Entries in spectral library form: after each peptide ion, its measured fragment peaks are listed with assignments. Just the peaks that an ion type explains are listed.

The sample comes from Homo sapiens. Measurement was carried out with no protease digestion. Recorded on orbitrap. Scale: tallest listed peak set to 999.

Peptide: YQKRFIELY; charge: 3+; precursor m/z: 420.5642
120.081 123 immonium F
136.076 999 immonium Y
182.081 272 y1
275.103 17 b2-NH3
292.130 31 b2
409.738 11 b6-H2O 2+
418.743 13 b6 2+
545.355 23 internal-KRFI
576.327 11 b4
695.396 23 a5
723.400 18 b5
808.481 238 a6
836.478 33 b6
937.526 60 a7
965.520 84 b7
Certainty: near certain

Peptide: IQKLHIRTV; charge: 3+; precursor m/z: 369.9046
110.071 199 immonium H
112.087 39 immonium R-NH3
177.112 92 b3-NH3 2+
219.134 30 y2
352.234 33 b3-H2O
353.218 83 b3-NH3
358.209 26 y3-NH3
375.234 160 y3
433.782 37 y7 2+
488.319 349 y4
488.807 153 y8-H2O 2+
497.811 31 y8 2+
607.366 22 y5-H2O
608.351 48 y5-NH3
625.378 999 y5
738.462 500 y6
866.559 38 y7
973.594 52 b8-NH3
977.589 241 y8-NH3
Certainty: near certain